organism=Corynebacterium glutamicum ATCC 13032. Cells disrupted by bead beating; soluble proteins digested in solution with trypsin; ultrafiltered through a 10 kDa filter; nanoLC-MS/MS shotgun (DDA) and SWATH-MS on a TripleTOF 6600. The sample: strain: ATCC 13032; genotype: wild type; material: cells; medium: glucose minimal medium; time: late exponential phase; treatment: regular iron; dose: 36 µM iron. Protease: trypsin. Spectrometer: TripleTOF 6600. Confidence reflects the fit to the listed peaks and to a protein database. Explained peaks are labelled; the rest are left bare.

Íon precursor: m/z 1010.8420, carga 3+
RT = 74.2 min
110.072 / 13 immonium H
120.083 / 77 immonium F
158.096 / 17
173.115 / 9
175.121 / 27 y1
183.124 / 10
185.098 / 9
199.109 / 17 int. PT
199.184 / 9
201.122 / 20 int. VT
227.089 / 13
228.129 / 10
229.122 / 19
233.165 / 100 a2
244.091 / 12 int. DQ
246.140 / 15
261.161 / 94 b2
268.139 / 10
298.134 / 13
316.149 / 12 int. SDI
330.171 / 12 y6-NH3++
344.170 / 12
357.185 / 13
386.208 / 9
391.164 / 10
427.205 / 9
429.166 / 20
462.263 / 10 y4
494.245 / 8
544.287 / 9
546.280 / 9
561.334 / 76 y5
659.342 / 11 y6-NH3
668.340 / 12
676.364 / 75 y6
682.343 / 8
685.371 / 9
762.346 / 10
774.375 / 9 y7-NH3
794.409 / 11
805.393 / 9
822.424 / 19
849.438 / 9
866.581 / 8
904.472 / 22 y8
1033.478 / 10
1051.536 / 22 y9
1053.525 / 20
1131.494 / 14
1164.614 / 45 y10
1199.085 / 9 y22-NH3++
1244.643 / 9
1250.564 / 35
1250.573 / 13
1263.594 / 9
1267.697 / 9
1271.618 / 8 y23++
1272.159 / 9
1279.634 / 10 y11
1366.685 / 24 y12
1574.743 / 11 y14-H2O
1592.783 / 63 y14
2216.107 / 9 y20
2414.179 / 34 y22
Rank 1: FLLDQPTTTAGRHPESDIFLDDVTVSR
Reliability: 99%
Modifications: none
Chemical formula: C133H208N36O45
Precursor mass error: -1.7 ppm
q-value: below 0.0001
Taxon: Corynebacterium glutamicum
Neutral mass: 3029.504 Da
Order taken from the database: F1-L2, L3-D4, P6-T7, T8-H13, P14-E15, L20-D21, T24-S26